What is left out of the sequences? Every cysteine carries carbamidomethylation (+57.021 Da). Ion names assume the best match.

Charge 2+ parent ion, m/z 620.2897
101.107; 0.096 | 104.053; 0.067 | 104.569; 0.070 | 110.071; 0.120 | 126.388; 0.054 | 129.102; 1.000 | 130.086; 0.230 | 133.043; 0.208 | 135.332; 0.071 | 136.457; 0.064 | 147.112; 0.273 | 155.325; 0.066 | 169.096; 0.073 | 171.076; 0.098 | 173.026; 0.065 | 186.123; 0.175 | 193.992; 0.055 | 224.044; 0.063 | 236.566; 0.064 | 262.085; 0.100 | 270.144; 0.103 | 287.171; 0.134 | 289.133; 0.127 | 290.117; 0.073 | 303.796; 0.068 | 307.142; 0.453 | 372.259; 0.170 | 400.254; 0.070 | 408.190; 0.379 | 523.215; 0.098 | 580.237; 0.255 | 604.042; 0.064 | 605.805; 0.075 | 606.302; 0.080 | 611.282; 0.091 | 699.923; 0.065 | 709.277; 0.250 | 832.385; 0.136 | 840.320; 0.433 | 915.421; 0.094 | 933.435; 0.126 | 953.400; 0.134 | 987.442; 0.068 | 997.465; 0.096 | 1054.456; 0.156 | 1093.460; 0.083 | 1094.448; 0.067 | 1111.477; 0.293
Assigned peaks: a1 (101.107); imm. M (104.053); y1-H2O (129.102); y1-NH3 (130.086); imm. C(cam) (133.043); y1 (147.112); b2-NH3 (169.096); b2 (186.123); internal TC (262.085); b3-NH3 (270.144); b3 (287.171); y2-H2O (289.133); y2-NH3 (290.117); y2 (307.142); a4 (372.259); b4 (400.254); y3 (408.190); y4 (523.215); y5 (580.237); p-H2O^2+ (611.282); y6 (709.277); b8 (832.385); y7 (840.320); b9-H2O (915.421); b9 (933.435); y8 (953.400); y9 (1054.456); b10 (1093.460); y10-NH3 (1094.448); y10 (1111.477)
Peptide: KGTIMEGDTCK (0.99)
Modifications: only the fixed ones
Formula: C49H86N14O19S2
Monoisotopic mass: 1238.5635 Da
Explained intensity: 82%
Bonds covered: 10 of 10
Precursor neutral mass: 1238.565 Da

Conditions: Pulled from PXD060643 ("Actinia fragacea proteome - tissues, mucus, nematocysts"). Source organism: Actinia fragacea. The sample: extract: SDT buffer protein extract, trypsin digest. Peptides were produced with trypsin as the protease. MS/MS acquired on Q Exactive HF.